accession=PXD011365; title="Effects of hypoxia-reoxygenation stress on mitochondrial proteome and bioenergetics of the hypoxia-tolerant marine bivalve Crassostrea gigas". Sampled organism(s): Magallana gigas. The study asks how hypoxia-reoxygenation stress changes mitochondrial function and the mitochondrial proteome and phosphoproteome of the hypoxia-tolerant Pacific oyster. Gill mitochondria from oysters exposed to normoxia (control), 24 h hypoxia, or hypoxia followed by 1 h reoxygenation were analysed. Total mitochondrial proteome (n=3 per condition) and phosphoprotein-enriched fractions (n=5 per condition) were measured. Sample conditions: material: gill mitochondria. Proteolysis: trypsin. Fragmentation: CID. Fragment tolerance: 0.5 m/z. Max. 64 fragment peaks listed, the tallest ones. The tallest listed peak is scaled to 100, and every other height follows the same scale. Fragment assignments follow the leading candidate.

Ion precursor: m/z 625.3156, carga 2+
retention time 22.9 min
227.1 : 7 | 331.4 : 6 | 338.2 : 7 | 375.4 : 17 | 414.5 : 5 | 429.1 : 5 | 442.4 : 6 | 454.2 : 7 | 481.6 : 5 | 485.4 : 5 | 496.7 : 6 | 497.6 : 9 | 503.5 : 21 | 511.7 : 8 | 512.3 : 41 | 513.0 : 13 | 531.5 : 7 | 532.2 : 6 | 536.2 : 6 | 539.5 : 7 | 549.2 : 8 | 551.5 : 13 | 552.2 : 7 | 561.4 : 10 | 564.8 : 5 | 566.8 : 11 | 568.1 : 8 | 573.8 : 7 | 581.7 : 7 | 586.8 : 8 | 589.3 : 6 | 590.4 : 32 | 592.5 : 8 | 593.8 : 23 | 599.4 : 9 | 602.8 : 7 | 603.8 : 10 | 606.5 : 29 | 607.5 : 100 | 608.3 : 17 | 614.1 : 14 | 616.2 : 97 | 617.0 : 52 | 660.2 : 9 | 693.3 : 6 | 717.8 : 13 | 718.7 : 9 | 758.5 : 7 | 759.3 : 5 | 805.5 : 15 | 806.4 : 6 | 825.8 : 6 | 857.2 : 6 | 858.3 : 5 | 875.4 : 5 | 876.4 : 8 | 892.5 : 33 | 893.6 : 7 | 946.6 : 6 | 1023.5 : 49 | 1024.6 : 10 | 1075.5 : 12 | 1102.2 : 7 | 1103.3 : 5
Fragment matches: 616.2 -> p-H2O++; 1023.5 -> y9+; 512.3 -> y9++; 892.5 -> y8+; 590.4 -> y5+; 503.5 -> y4+ or y9-H2O++; 375.4 -> y3+; 805.5 -> y7+; 1075.5 -> b10+; 1024.6 -> y9+ 13C; 660.2 -> b6+; 227.1 -> b2+; 893.6 -> y8+ 13C; 806.4 -> y7+ 13C; 946.6 -> b9+; 532.2 -> b5+; 485.4 -> y4-H2O+
Best candidate: LIMSSQSQAER, 99%
Modified residues: none | Formula: C50H88N16O19S | Monoisotopic mass: 1248.6132 Da | Mass error: +2.7 ppm | Intensity explained: 41% | Bonds covered: 8 of 10 | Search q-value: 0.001 | Order taken from the database: S7-Q8